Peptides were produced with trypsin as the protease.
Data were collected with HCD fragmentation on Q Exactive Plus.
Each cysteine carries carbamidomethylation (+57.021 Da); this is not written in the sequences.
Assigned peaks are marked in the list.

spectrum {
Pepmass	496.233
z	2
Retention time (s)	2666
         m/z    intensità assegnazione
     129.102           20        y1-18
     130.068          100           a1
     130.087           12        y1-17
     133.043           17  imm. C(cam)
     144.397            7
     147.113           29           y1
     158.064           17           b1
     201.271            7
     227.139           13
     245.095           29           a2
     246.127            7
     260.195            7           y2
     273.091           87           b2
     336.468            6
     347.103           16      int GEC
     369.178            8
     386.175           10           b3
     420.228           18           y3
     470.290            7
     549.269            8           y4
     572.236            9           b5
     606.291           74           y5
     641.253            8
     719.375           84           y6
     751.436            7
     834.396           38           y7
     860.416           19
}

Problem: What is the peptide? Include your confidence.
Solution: (+26)-MDLGECLK - 0.85

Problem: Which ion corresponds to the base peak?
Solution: m/z 130.068 is a1: the first residue (M), charge 1+, minus CO.